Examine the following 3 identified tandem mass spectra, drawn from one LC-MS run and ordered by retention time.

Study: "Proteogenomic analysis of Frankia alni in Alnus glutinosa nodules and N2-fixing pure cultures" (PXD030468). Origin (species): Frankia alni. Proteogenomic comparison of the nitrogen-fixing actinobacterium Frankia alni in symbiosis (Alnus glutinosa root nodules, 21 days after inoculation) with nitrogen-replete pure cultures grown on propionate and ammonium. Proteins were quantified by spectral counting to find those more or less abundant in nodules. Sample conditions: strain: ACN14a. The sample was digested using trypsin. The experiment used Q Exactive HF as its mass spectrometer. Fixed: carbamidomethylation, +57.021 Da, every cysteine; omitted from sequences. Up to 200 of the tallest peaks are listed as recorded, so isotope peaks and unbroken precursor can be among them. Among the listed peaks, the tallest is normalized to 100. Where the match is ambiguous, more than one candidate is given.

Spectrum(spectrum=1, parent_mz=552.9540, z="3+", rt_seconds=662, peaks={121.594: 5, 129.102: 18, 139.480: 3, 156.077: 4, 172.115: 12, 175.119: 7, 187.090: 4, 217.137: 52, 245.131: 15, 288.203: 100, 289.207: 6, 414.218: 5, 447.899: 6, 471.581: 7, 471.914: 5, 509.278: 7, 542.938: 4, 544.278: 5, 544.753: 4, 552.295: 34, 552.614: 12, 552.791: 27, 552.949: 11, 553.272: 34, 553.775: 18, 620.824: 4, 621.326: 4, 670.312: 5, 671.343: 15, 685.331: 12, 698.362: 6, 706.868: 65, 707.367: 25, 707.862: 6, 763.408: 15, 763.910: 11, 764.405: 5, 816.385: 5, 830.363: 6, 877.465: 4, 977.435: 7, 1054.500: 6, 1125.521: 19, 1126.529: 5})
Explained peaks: 175.119 is y1 | 217.137 is a2 | 245.131 is b2 | 288.203 is y2 | 289.207 is y2 iso1 | 447.899 is y11+++ | 471.581 is y12+++ | 471.914 is y12+++ iso1 | 509.278 is y13+++ | 620.824 is y10++ | 621.326 is y10++ iso1 | 671.343 is y11++ | 685.331 is b12++ | 706.868 is y12++ | 707.367 is y12++ iso1 | 707.862 is y12++ iso2 | 763.408 is y13++ | 763.910 is y13++ iso1
Suggested sequence: MLATHTGRKEEDIR
Probability: 90%
PTMs: none
Elemental formula: C68H117N23O23S
Calculated monoisotopic mass: 1655.8413 Da
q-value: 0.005
Protein: ATP-dependent Clp protease proteolytic subunit (clpP, Q0RPH2)
Protein's organism: Frankia alni

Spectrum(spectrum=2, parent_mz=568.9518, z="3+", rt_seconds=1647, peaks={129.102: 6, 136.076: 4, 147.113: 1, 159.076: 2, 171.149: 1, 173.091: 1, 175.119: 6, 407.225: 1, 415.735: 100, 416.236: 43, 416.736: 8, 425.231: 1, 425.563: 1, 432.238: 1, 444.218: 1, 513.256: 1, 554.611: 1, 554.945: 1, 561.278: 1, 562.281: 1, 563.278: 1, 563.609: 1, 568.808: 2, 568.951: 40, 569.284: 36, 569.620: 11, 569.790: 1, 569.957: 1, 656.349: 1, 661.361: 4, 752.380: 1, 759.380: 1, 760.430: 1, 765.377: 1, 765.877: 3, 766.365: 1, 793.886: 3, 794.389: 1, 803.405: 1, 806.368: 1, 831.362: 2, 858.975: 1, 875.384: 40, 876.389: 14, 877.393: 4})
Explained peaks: 159.076 is b2 | 173.091 is int. TA | 175.119 is y1 | 407.225 is y6-NH3++ | 415.735 is y6++ | 416.236 is y6++ iso1 | 416.736 is y6++ iso2 | 432.238 is y3 | 444.218 is int. DRTA | 561.278 is y4 | 568.951 is prec+++ | 569.284 is prec+++ iso1 | 569.620 is prec+++ iso2 | 569.957 is prec+++ iso3 | 765.377 is y13-NH3++ | 793.886 is y14-NH3++ | 794.389 is y14-NH3++ iso1 | 875.384 is b9 | 876.389 is b9 iso1 | 877.393 is b9 iso2
Suggested sequence: TGGTDRTADIREWAR
Probability: 90%
PTMs: none
Elemental formula: C70H113N25O25
Calculated monoisotopic mass: 1703.8339 Da
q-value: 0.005
Protein: Lysyl tRNA synthetase-like protein (FRAAL5690, Q0RDZ4)
Protein's organism: Frankia alni

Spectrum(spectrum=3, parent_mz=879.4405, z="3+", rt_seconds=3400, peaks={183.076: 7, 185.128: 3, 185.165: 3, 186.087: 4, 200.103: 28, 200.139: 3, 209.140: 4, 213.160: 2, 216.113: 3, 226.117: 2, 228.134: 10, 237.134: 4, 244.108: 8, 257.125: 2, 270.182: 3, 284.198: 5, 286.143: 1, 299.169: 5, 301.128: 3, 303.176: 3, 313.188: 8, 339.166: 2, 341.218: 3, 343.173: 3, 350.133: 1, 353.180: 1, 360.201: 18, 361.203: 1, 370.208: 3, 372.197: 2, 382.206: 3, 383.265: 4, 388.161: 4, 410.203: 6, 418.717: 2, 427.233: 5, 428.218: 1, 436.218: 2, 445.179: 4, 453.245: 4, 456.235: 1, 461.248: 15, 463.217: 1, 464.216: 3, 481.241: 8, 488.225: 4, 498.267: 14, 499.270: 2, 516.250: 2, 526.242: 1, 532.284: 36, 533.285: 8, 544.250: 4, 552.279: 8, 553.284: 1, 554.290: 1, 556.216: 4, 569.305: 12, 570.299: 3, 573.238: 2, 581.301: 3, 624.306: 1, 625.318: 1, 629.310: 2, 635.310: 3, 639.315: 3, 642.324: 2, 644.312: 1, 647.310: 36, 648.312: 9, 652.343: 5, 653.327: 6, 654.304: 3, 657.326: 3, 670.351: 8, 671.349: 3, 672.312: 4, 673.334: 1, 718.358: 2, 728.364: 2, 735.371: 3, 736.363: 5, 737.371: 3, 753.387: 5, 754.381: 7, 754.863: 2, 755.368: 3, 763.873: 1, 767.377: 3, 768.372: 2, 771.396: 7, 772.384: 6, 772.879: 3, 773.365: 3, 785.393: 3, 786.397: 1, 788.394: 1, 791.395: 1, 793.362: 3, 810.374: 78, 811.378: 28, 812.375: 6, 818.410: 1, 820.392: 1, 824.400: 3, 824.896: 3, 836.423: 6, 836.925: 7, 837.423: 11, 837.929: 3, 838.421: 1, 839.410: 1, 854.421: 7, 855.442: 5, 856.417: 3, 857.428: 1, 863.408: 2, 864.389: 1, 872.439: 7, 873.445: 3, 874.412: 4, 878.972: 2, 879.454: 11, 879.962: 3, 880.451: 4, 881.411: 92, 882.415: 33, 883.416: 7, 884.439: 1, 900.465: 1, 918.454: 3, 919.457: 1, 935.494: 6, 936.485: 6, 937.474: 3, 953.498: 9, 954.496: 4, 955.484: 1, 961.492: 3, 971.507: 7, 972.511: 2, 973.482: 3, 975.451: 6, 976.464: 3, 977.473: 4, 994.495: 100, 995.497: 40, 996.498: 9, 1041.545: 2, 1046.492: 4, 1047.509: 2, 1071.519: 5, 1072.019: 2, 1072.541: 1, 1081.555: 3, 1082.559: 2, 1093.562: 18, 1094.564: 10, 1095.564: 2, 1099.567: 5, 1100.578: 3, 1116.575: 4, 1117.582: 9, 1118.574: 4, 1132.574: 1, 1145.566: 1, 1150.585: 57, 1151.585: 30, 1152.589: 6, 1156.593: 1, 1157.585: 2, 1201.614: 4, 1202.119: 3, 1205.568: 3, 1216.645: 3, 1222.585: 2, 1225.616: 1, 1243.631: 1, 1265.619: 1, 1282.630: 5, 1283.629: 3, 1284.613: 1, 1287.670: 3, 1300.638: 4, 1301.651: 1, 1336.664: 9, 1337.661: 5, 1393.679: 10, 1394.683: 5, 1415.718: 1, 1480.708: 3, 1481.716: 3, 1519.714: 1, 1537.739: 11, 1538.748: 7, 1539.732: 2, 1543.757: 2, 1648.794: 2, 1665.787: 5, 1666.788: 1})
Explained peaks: 183.076 is b2-NH3 | 185.128 is int. LA | 185.165 is int. VL-CO | 186.087 is int. NA | 200.103 is b2 | 200.139 is int. LN-CO | 213.160 is int. VL | 216.113 is int. GW-CO | 228.134 is int. LN | 244.108 is int. GW | 257.125 is int. NAA | 270.182 is int. GVL | 284.198 is int. VLA | 299.169 is int. LNA | 301.128 is int. GWG | 303.176 is y2 | 313.188 is b3 | 341.218 is int. GVLA | 343.173 is y3-NH3 | 350.133 is int. AYD | 360.201 is y3 | 361.203 is y3 iso1 | 370.208 is int. LNAA | 388.161 is int. GSGW | 410.203 is b4-NH3 | 427.233 is b4 | 461.248 is y4 | 463.217 is int. LAYD | 481.241 is b5-NH3 | 498.267 is b5 | 499.270 is b5 iso1 | 532.284 is y5 | 533.285 is y5 iso1 | 552.279 is b6-NH3 | 553.284 is b6-NH3 iso1 | 569.305 is b6 | 647.310 is y6 | 648.312 is y6 iso1 | 652.343 is b7-H2O | 653.327 is b7-NH3 | 670.351 is b7 | 671.349 is b7 iso1 | 753.387 is b8-H2O | 754.381 is b8-NH3 | 771.396 is b8 | 810.374 is y7 | 811.378 is y7 iso1 | 812.375 is y7 iso2 | 824.400 is y16-H2O++ | 824.896 is y16-H2O++ iso1 | 863.408 is y8-H2O | 864.389 is y8-NH3 | 872.439 is b9 | 873.445 is b9 iso1 | 874.412 is y17-NH3++ | 881.411 is y8 | 882.415 is y8 iso1 | 883.416 is y8 iso2 | 953.498 is b10-H2O | 954.496 is b10-H2O iso1 | 971.507 is b10 | 972.511 is b10 iso1 | 977.473 is y9-NH3 | 994.495 is y9 | 995.497 is y9 iso1 | 996.498 is y9 iso2 | 1081.555 is b11-H2O | 1082.559 is b11-H2O iso1 | 1093.562 is y10 | 1094.564 is y10 iso1 | 1095.564 is y10 iso2 | 1099.567 is b11 | 1100.578 is b11 iso1 | 1132.574 is y11-H2O | 1150.585 is y11 | 1151.585 is y11 iso1 | 1152.589 is y11 iso2 | 1156.593 is b12 | 1225.616 is b13-H2O | 1243.631 is b13 | 1282.630 is b14-H2O | 1283.629 is b14-H2O iso1 | 1300.638 is b14 | 1301.651 is b14 iso1 | 1336.664 is y12 | 1337.661 is y12 iso1 | 1393.679 is y13 | 1394.683 is y13 iso1 | 1480.708 is y14 | 1481.716 is y14 iso1 | 1519.714 is y15-H2O | 1537.739 is y15 | 1538.748 is y15 iso1 | 1543.757 is b16 | 1665.787 is y16 | 1666.788 is y16 iso1
Suggested sequence: AQLNAATTTVQGSGWGVLAYDATGQR
Probability: 99%
PTMs: none
Elemental formula: C113H178N34O39
Calculated monoisotopic mass: 2635.2990 Da
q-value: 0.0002